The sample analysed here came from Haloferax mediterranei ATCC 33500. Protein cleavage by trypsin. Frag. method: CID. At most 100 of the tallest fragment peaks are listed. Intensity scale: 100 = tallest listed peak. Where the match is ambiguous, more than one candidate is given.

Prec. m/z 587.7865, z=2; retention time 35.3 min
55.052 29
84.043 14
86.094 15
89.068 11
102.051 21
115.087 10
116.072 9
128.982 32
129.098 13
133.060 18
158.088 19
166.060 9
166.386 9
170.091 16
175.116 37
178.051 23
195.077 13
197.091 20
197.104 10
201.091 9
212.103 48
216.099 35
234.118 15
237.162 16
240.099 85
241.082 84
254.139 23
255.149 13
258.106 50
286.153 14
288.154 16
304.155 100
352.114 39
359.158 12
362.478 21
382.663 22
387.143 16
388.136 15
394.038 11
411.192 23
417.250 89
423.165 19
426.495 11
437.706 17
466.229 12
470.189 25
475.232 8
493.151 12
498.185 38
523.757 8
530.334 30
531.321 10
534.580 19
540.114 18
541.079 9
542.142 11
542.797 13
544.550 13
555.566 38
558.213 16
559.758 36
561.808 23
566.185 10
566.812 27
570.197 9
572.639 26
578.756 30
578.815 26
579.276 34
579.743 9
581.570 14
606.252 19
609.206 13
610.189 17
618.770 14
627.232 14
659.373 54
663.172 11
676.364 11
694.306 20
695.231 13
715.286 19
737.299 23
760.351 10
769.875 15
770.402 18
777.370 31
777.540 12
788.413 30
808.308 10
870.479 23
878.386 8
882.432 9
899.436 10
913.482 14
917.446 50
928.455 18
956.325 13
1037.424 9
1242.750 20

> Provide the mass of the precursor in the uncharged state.
1173.558 Da; that is (m/z − 1.00728) times 2.

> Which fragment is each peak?
immonium E-H2O (84.04); immonium L/I (86.09); y1+ (175.12); b2-H2O+ (240.10); b2-NH3+ (241.08); b2+ (258.11); y2-H2O+ (286.15); a3+ (359.16); internal EEE (388.14); y3+ (417.25); b4-H2O+ (498.19); y4+ (530.33); parent-NH3++ (579.28); b5-H2O+ (627.23); y5+ (659.37); y6-H2O+ (770.40); y6+ (788.41); y7-H2O+ (899.44); y7+ (917.45)

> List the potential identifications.
1. EQEEELLER (confidence 99%)

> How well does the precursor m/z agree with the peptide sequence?
Taking 587.7829 as the calculated m/z, the error equals +6.0 ppm.